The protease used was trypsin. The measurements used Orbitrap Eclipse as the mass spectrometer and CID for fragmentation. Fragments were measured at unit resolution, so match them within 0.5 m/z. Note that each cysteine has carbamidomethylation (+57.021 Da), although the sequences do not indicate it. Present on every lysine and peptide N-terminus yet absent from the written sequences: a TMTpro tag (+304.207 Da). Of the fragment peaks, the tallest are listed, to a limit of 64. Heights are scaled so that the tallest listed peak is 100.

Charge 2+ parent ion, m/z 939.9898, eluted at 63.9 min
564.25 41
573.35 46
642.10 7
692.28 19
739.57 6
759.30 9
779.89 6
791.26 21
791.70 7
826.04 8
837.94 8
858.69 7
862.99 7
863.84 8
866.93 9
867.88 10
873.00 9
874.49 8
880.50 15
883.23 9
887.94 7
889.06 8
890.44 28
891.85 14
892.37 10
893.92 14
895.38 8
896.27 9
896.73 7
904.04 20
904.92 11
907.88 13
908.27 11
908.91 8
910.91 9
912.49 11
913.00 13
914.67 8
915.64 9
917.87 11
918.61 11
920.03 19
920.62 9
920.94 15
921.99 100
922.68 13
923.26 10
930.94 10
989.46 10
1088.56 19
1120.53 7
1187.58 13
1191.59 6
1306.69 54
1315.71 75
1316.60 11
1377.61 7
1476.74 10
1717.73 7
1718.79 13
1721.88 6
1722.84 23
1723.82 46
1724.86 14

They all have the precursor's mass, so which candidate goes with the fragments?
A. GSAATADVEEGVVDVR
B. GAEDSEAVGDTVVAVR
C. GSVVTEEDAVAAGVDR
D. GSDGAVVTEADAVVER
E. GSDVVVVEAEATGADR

Option D: GSDGAVVTEADAVVER. Matched b and y ions: 3 for A, 4 for B, 2 for C, 15 for D and 3 for E.

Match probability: 0.99
What each peak is:
y13: 1315.71
b11: 1306.69
y5: 573.35
b3: 564.25
b7: 890.44
b6: 791.26
y10: 1088.56
b5: 692.28
y11: 1187.58
y13 13C: 1316.60
precursor-18^2: 930.94
y9: 989.46
b13: 1476.74
y7 or y15^2: 759.30
b12: 1377.61
b9: 1120.53
b10: 1191.59